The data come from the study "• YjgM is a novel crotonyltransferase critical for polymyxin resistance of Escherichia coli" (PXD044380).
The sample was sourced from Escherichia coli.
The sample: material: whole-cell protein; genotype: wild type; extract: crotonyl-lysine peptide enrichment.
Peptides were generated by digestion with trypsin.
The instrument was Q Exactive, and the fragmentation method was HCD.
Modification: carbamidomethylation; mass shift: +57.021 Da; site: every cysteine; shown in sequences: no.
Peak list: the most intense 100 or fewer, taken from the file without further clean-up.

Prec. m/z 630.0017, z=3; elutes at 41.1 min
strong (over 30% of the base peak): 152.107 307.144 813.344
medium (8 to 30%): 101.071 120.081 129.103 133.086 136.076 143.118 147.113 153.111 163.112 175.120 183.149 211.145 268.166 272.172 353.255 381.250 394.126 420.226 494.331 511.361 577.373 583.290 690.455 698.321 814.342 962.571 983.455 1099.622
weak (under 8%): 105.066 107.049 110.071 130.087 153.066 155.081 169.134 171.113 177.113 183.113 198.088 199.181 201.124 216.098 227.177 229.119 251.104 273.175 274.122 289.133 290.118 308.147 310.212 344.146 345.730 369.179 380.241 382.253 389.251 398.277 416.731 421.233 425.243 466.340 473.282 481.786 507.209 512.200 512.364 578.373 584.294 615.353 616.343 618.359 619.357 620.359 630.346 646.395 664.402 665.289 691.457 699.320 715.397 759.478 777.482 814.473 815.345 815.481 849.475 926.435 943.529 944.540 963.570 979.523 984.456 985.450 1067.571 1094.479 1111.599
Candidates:
1. IPGLLK(+68.03)SQGLDDYICK (confidence 99%)
Modifications: crotonylation on K6
Precursor mass error: +1.1 ppm
Backbone bonds with an ion: 14 of 15
Protein: CTP synthase (pyrG, P0A7E7)
Position in protein: 247-262
Order not shown by the fragments: I1-P2
Fragment ions: 101.071 [Q immonium]; 129.103 [y1-H2O]; 130.087 [y1-NH3]; 136.076 [Y immonium]; 143.118 [int GL-CO]; 147.113 [y1]; 155.081 [int PG]; 171.113 [int GL]; 183.149 [a2]; 198.088 [int SQ-H2O]; 199.181 [int LL-CO]; 201.124 [int LD-CO]; 211.145 [b2]; 216.098 [int SQ]; 227.177 [int LL]; 229.119 [int LD]; 268.166 [b3]; 274.122 [int IC]; 289.133 [y2-H2O]; 290.118 [y2-NH3]; 307.144 [y2]; 308.147 [y2+i]; 310.212 [int LK(+68.03)]; 344.146 [int LDD]; 345.730 [b6^2]; 353.255 [a4]; 380.241 [b7-H2O^2]; 381.250 [b4]; 382.253 [b4+i]; 389.251 [b7^2]; 394.126 [int DDY]; 420.226 [y3]; 421.233 [y3+i]; 466.340 [a5]; 473.282 [b9-NH3^2]; 481.786 [b9^2]; 494.331 [b5]; 507.209 [int LDDY]; 577.373 [int PGLLK(+68.03)]; 578.373 [int PGLLK(+68.03)+i]; 583.290 [y4]; 584.294 [y4+i]; 664.402 [int PGLLK(+68.03)S]; 690.455 [b6]; 691.457 [b6+i]; 698.321 [y5]; 699.320 [y5+i]; 759.478 [b7-H2O]; 777.482 [b7]; 813.344 [y6]; 814.342 [y6+i]; 815.345 [y6+2i]; 926.435 [y7]; 944.540 [b9-H2O]; 962.571 [b9]; 963.570 [b9+i]; 983.455 [y8]; 984.456 [y8+i]; 1094.479 [y9-NH3]